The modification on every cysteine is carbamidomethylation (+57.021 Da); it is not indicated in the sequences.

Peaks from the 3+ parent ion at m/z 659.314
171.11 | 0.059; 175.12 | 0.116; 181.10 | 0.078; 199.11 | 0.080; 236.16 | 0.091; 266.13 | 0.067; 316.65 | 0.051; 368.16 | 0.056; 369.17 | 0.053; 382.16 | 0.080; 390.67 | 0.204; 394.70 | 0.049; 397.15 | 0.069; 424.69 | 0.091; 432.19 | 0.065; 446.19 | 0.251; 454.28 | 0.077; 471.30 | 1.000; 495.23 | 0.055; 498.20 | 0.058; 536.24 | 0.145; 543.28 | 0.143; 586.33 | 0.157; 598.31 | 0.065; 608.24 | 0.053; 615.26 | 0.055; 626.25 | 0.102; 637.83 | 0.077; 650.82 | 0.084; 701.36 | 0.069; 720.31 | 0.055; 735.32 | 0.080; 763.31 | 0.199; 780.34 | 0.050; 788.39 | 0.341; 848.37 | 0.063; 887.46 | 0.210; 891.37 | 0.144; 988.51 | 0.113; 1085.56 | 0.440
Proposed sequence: (+43.01)-SEHTQHQPTVSDDPKAR
Match probability: 90%
Modifications: carbamylation on the N-terminus; Matched intensity: 84%; Cleavages seen: 12 of 16; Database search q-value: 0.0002; From protein: DUF3386 family protein (NITINOP_3026, A0A0S4KXS5); Location: 2-18; Organism: Candidatus Nitrospira; Neutral mass: 1974.920 Da
Peak annotations: internal-PT-CO = 171.11, y1 = 175.12, internal-PT-H2O = 181.10, internal-PT = 199.11, y4^2 = 236.16, internal-QH = 266.13, b6^2 = 382.16, y7^2 = 394.70, b3 = 397.15, b7^2 = 446.19, y4-NH3 = 454.28, y4 = 471.30, internal-TQHQ = 495.23, b4 = 498.20, b9-H2O^2 = 536.24, y10^2 = 543.28, y5 = 586.33, y11-H2O^2 = 598.31, b5-H2O = 608.24, internal-PTVSDD = 615.26, b5 = 626.25, y6 = 701.36, a6 = 735.32, b6 = 763.31, y7 = 788.39, y8 = 887.46, b7 = 891.37, y9 = 988.51, y10 = 1085.56

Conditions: The sample analysed here came from Candidatus Nitrospira inopinata. The digest was prepared with trypsin. Instrument: Q Exactive HF; fragmentation: HCD.